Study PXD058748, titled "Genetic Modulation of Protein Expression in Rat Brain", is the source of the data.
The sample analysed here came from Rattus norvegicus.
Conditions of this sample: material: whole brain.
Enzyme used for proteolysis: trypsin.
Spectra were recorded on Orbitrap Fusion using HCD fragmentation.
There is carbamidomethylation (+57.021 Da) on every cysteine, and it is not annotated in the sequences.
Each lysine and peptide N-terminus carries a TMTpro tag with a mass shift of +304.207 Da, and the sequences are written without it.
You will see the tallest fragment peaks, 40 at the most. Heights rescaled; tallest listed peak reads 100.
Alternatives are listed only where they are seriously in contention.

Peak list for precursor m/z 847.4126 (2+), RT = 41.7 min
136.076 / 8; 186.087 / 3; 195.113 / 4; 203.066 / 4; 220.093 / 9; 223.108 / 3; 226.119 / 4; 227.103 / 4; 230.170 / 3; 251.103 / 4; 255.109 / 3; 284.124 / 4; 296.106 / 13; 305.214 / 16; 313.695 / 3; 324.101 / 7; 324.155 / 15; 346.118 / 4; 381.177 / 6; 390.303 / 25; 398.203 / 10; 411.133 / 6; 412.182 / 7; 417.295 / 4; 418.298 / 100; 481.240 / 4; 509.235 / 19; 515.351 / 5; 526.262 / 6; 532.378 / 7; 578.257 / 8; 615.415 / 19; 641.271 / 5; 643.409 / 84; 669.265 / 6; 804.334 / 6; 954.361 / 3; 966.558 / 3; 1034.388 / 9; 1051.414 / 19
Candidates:
1) LPQPPEGQCYSN (prob. 99%)
Mass error: +0.3 ppm | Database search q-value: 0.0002 | Measured neutral mass: 1692.811 Da
Ion assignments:
418.298: b1
643.409: b3
390.303: a1
615.415: a3
1051.414: y9
509.235: internal PPEGQ
305.214: cleaved tag
324.155: internal PPE
296.106: internal CY-CO
1034.388: y9-NH3
220.093: y2
136.076: immonium Y
412.182: internal PEGQ
324.101: internal CY
381.177: internal PPEG
411.133: internal CYS
669.265: internal PPEGQC
515.351: b2
203.066: y2-NH3
227.103: internal PE
226.119: internal PQ
195.113: internal PP
251.103: internal YS
346.118: internal GQC
284.124: internal PEG
954.361: y8
223.108: internal YS-CO
966.558: b6
186.087: internal GQ